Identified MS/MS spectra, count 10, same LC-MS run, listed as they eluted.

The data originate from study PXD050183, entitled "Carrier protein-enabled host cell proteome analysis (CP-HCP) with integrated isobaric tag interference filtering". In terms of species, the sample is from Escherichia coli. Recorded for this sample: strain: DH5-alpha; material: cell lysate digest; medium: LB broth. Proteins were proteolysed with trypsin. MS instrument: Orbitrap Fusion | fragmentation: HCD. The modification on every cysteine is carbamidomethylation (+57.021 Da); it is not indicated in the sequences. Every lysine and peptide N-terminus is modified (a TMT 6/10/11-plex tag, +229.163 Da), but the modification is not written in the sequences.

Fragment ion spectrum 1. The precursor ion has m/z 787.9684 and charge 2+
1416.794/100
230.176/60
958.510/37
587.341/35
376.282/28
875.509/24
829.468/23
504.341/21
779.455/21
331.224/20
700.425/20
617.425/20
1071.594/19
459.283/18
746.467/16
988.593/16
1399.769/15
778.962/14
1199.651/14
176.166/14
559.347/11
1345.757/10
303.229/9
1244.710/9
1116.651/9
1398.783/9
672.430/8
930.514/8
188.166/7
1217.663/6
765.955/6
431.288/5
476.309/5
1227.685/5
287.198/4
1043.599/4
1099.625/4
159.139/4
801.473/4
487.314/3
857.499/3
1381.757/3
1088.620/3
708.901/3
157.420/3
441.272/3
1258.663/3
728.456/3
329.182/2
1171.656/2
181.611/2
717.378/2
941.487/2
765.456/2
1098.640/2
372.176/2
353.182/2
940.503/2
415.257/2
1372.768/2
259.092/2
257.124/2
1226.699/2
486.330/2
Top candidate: TQQIEELQK
Confidence in the match: near certain, 99%
Also possible: none
Interpreted peaks: 257.124 [internal-QQ] | 259.092 [internal-EE] | 303.229 [a1+] | 331.224 [b1+] | 372.176 [internal-IEE] | 376.282 [y1+] | 431.288 [a2+] | 441.272 [b2-H2O+] | 459.283 [b2+] | 486.330 [y2-H2O+] | 487.314 [y2-NH3+] | 504.341 [y2+] | 559.347 [a3+] | 587.341 [b3+] | 617.425 [y3+] | 672.430 [a4+] | 700.425 [b4+] | 728.456 [y4-H2O+] | 746.467 [y4+] | 778.962 [parent-H2O++] | 779.455 [parent-NH3++] | 801.473 [a5+] | 829.468 [b5+] | 857.499 [y5-H2O+] | 875.509 [y5+] | 930.514 [a6+] | 940.503 [b6-H2O+] | 941.487 [b6-NH3+] | 958.510 [b6+] | 988.593 [y6+] | 1043.599 [a7+] | 1071.594 [b7+] | 1098.640 [y7-H2O+] | 1099.625 [y7-NH3+] | 1116.651 [y7+] | 1171.656 [a8+] | 1199.651 [b8+] | 1226.699 [y8-H2O+] | 1227.685 [y8-NH3+] | 1244.710 [y8+]

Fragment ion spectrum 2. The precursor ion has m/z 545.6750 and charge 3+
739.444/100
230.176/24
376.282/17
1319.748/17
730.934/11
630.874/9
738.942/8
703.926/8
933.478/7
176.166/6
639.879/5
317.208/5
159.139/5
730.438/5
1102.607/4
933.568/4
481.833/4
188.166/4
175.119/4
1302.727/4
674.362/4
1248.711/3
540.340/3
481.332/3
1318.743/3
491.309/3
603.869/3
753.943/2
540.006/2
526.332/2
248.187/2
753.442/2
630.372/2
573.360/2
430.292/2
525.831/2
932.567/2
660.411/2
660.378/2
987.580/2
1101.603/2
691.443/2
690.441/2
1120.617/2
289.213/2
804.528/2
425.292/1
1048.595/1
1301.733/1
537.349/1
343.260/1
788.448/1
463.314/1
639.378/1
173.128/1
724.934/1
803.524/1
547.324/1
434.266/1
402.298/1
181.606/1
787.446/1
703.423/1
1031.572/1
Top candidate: SLDEIKDK
Confidence in the match: very likely, 90%
Also possible: none
Interpreted peaks: 289.213 [a1+] | 317.208 [b1+] | 376.282 [y1+] | 402.298 [a2+] | 430.292 [b2+] | 481.332 [y4++] | 491.309 [y2+] | 537.349 [y5-NH3++] | 540.006 [parent-NH3+++] | 540.340 [parent-NH3+++ iso1] | 630.372 [b7++] | 674.362 [b4+] | 787.446 [b5+]

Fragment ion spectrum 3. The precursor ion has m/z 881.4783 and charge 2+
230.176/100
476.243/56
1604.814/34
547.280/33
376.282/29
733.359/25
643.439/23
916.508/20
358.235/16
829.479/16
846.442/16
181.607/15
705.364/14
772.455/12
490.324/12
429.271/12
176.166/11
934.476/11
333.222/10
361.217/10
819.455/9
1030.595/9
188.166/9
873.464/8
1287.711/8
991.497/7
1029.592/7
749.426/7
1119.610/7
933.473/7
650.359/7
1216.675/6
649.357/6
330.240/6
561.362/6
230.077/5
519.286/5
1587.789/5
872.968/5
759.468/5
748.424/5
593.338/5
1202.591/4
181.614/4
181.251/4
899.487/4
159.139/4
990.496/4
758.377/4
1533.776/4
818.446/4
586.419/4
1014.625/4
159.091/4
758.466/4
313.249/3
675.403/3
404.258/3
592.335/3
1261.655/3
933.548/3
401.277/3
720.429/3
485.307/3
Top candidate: MDAWLSGPNANK
Confidence in the match: near certain, 99%
Also possible: none
Interpreted peaks: 159.091 [imm(W)] | 333.222 [a1+] | 361.217 [b1+] | 376.282 [y1+] | 476.243 [b2+] | 490.324 [y2+] | 519.286 [a3+] | 547.280 [b3+] | 561.362 [y3+] | 675.403 [y4+] | 705.364 [a4+] | 733.359 [b4+] | 772.455 [y5+] | 818.446 [a5+] | 829.479 [y6+] | 846.442 [b5+] | 872.968 [parent-NH3++] | 873.464 [parent-NH3++ iso1] | 899.487 [y7-NH3+] | 916.508 [y7+] | 933.473 [b6+] | 990.496 [b7+] | 1029.592 [y8+] | 1030.595 [y8+ iso1]

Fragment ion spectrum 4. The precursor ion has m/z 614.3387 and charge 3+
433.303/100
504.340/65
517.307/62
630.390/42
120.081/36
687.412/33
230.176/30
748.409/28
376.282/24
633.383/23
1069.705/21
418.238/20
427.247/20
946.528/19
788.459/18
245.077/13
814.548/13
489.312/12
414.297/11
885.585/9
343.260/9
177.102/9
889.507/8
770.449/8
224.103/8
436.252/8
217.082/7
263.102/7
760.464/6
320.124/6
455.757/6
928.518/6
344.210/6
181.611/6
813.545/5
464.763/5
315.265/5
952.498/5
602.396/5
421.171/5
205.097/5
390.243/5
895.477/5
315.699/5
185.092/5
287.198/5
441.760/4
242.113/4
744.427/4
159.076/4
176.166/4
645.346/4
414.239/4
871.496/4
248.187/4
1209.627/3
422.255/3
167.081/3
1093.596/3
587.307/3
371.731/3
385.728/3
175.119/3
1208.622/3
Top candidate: GMVIGTTGFDEAGK
Confidence in the match: near certain, 99%
Also possible: none
Interpreted peaks: 120.081 [imm(F)] | 159.076 [internal-GT] | 177.102 [internal-GF-CO] | 205.097 [internal-GF] | 217.082 [internal-DE-CO] | 245.077 [internal-DE] | 263.102 [internal-FD] | 287.198 [b1+] | 320.124 [internal-GFD] | 376.282 [y1+] | 390.243 [a2+] | 418.238 [b2+] | 433.303 [y2+] | 489.312 [a3+] | 504.340 [y3+] | 517.307 [b3+] | 602.396 [a4+] | 630.390 [b4+] | 633.383 [y4+] | 687.412 [b5+] | 748.409 [y5+] | 760.464 [a6+] | 770.449 [b6-H2O+] | 788.459 [b6+] | 871.496 [b7-H2O+] | 889.507 [b7+] | 895.477 [y6+] | 928.518 [b8-H2O+] | 946.528 [b8+] | 952.498 [y7+] | 1093.596 [b9+] | 1208.622 [b10+] | 1209.627 [b10+ iso1]

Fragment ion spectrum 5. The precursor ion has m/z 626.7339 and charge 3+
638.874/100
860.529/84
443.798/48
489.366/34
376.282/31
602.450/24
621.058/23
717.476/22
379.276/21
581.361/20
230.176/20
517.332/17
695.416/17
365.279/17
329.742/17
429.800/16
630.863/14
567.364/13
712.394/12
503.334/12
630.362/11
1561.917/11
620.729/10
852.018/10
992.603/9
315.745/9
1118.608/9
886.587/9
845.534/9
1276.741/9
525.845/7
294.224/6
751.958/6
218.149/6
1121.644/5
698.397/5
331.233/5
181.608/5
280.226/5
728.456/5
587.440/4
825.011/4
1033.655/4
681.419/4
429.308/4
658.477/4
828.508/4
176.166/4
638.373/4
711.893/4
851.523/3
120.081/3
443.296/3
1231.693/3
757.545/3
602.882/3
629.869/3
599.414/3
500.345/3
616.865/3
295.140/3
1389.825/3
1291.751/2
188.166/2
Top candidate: KAVEFQDILK
Confidence in the match: near certain, 99%
Also possible: none
Interpreted peaks: 120.081 [imm(F)] | 294.224 [b1++] | 329.742 [b2++] | 376.282 [y1+] | 379.276 [b3++] | 443.798 [b4++] | 489.366 [y2+] | 517.332 [b5++] | 581.361 [b6++] | 587.440 [b1+] | 602.450 [y3+] | 620.729 [parent-H2O+++] | 621.058 [parent-NH3+++] | 629.869 [b7-H2O++] | 630.362 [b7-NH3++] | 630.863 [b7-NH3++ iso1] | 638.874 [b7++] | 658.477 [b2+] | 695.416 [b8++] | 717.476 [y4+] | 751.958 [b9++] | 757.545 [b3+] | 828.508 [y5-NH3+] | 845.534 [y5+] | 886.587 [b4+] | 992.603 [y6+] | 1033.655 [b5+] | 1121.644 [y7+] | 1276.741 [b7+] | 1291.751 [y9+] | 1389.825 [b8+]

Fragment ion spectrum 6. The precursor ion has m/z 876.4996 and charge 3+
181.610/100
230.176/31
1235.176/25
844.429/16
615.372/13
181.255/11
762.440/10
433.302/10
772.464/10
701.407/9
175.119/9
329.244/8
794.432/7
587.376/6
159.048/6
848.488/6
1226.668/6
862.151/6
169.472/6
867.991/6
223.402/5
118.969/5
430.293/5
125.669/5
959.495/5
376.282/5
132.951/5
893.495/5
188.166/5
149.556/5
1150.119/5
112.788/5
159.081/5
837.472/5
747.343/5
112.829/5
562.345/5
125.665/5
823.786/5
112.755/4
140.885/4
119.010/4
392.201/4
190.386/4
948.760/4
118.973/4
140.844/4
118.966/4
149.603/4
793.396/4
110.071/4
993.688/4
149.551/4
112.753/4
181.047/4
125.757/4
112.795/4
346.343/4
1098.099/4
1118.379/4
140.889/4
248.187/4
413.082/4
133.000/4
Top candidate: VTAVEAKEDGIYVTMEGK
Confidence in the match: very likely, 90%
Also possible: none
Interpreted peaks: 329.244 [b1+] | 376.282 [y1+] | 430.293 [b2+] | 433.302 [y2+] | 562.345 [y3+] | 701.407 [b9++] | 794.432 [y5+] | 867.991 [b12++] | 893.495 [y6+] | 1098.099 [b16++] | 1150.119 [y17++] | 1226.668 [y9+]

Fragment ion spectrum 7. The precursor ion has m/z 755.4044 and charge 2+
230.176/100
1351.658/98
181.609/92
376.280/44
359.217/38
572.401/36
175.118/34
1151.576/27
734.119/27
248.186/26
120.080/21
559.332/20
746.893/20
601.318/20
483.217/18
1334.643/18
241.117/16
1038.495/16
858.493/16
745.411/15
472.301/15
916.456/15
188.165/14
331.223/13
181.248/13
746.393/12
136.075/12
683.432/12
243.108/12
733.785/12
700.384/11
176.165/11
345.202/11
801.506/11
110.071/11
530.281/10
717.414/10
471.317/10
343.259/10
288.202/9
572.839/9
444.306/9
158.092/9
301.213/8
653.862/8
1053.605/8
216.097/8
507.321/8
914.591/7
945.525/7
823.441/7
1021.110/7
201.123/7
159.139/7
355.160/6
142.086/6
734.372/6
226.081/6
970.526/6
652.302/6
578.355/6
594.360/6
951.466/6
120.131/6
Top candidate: ELSWLSFNER
Confidence in the match: near certain, 99%
Also possible: none
Interpreted peaks: 120.080 [imm(F)] | 158.092 [y1-NH3+] | 175.118 [y1+] | 331.223 [a1+] | 359.217 [b1+] | 444.306 [a2+] | 472.301 [b2+] | 559.332 [b3+] | 652.302 [y5+] | 717.414 [a4+] | 745.411 [b4+] | 746.393 [parent-H2O++] | 746.893 [parent-NH3++] | 858.493 [b5+] | 945.525 [b6+] | 951.466 [y7+] | 1038.495 [y8+] | 1151.576 [y9+]

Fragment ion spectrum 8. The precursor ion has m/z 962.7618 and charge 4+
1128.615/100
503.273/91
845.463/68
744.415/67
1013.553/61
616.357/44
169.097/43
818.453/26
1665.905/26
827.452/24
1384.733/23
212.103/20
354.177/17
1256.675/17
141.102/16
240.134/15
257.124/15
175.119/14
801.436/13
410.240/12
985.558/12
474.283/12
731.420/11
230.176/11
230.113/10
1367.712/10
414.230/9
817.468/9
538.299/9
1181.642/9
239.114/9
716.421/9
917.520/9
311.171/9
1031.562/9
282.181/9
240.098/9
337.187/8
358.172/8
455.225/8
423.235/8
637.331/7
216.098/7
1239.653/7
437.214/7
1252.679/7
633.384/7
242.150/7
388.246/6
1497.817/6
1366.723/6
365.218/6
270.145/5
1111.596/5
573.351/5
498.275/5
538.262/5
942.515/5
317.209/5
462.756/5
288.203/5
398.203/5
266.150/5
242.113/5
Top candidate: SADIQTPAPAANTSISATQQPAIQQPNVSGTVWIR
Confidence in the match: near certain, 99%
Also possible: none
Interpreted peaks: 141.102 [internal-PA-CO] | 169.097 [internal-PA] | 175.119 [y1+] | 212.103 [internal-PN] | 216.098 [internal-NT] | 230.113 [internal-QT] | 240.134 [internal-APA] | 242.150 [internal-IQ] | 257.124 [internal-QQ] | 266.150 [internal-PAP] | 270.145 [internal-TPA] | 282.181 [internal-PAI] | 288.203 [y2+] | 311.171 [internal-PNV] | 337.187 [internal-PAPA] | 354.177 [internal-QQP] | 358.172 [internal-TQQ] | 398.203 [internal-QTPA] | 410.240 [internal-QPAI] | 455.225 [internal-TQQP] | 474.283 [y3+] | 538.299 [internal-PAIQQ] | 573.351 [y4+] | 616.357 [b4+] | 731.420 [y6+] | 744.415 [b5+] | 818.453 [y7+] | 827.452 [b6-H2O+] | 845.463 [b6+] | 917.520 [y8+] | 942.515 [b7+] | 985.558 [a8+] | 1013.553 [b8+] | 1031.562 [y9+] | 1111.596 [y10-NH3+] | 1128.615 [y10+] | 1181.642 [b10+] | 1239.653 [y11-NH3+] | 1252.679 [b11+] | 1256.675 [y11+] | 1366.723 [b12+] | 1367.712 [y12-NH3+] | 1384.733 [y12+] | 1497.817 [y13+] | 1665.905 [y15+]

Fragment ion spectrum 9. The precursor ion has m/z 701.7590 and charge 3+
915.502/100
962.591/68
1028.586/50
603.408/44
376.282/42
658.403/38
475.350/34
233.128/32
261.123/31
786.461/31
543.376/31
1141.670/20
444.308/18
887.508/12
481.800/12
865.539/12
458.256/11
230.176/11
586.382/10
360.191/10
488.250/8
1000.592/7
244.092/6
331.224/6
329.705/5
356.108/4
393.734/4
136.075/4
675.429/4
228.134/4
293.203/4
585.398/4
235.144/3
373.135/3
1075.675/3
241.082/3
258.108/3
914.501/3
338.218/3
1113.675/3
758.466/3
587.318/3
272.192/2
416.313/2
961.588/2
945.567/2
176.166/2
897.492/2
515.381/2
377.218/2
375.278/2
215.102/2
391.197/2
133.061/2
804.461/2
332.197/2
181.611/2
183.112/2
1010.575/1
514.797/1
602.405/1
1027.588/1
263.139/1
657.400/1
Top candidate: TIVDQELLPYVQVK
Confidence in the match: near certain, 99%
Also possible: none
Interpreted peaks: 136.075 [imm(Y)] | 215.102 [internal-VD] | 228.134 [internal-VQ] | 233.128 [internal-PY-CO] | 235.144 [internal-YV-CO] | 244.092 [internal-DQ] | 258.108 [internal-QE] | 261.123 [internal-PY] | 263.139 [internal-YV] | 331.224 [b1+] | 360.191 [internal-PYV] | 373.135 [internal-DQE] | 376.282 [y1+] | 391.197 [internal-YVQ] | 416.313 [a2+] | 444.308 [b2+] | 475.350 [y2+] | 481.800 [y6++] | 488.250 [internal-PYVQ] | 515.381 [a3+] | 543.376 [b3+] | 585.398 [y3-H2O+] | 586.382 [y3-NH3+] | 603.408 [y3+] | 658.403 [b4+] | 758.466 [a5+] | 786.461 [b5+] | 865.539 [y5+] | 887.508 [a6+] | 897.492 [b6-H2O+] | 915.502 [b6+] | 945.567 [y6-NH3+] | 962.591 [y6+] | 1000.592 [a7+] | 1010.575 [b7-H2O+] | 1028.586 [b7+] | 1075.675 [y7+] | 1113.675 [a8+] | 1141.670 [b8+]

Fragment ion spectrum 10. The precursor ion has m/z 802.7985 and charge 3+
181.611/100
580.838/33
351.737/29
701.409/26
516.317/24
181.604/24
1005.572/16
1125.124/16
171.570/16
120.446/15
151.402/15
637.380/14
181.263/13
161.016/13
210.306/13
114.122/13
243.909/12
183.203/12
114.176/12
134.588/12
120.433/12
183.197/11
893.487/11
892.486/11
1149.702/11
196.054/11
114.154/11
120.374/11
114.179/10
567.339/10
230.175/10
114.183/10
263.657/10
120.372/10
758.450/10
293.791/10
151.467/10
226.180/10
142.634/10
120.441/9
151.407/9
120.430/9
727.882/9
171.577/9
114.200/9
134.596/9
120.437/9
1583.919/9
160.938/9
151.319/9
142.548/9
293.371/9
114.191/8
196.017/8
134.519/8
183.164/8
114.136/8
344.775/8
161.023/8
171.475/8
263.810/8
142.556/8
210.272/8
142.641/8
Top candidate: KDLSEELQILEAGLFSR
Confidence in the match: very likely, 90%
Also possible: none
Interpreted peaks: 351.737 [b2++] | 516.317 [b5++] | 580.838 [b6++] | 637.380 [b7++] | 701.409 [b8++] | 892.486 [y8+] | 893.487 [y8+ iso1] | 1005.572 [y9+]